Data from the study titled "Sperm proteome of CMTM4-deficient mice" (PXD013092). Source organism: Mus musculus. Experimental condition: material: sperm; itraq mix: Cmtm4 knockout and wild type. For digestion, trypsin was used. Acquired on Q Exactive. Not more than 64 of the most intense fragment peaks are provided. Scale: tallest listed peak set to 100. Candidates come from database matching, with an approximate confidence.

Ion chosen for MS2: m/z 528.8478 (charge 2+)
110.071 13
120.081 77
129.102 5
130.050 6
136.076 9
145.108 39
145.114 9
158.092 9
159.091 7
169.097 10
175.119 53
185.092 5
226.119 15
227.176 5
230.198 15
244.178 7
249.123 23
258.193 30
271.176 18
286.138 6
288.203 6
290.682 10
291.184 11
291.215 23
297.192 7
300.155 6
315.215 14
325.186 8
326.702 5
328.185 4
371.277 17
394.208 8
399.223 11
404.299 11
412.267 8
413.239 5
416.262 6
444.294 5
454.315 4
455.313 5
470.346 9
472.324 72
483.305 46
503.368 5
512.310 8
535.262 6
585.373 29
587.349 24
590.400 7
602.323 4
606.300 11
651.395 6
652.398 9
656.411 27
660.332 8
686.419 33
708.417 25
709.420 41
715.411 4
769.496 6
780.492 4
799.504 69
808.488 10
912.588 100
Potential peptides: {"[iTRAQ4plex]-LLVDAILR": 0.99}
Precursor mass error: -1.3 ppm; Share of listed intensity explained: 45%; Backbone bonds with an ion: 7 of 7; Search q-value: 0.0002; From protein: Ufm1-specific protease 2 (Ufsp2, Q99K23); Location: 160-167; Protein's organism: Mus musculus; Precursor neutral mass: 1055.681 Da
Fragment assignments: 145.108 tag ion, 158.092 y1-NH3, 175.119 y1, 230.198 a1, 258.193 b1, 271.176 y2-NH3, 286.138 internal-VDA, 288.203 y2, 300.155 internal-DAI, 328.185 internal-LVD, 371.277 b2, 399.223 internal-LVDA, 413.239 internal-DAIL, 454.315 y4-H2O, 470.346 b3, 472.324 y4, 585.373 b4, 587.349 y5, 656.411 b5, 686.419 y6, 769.496 b6, 799.504 y7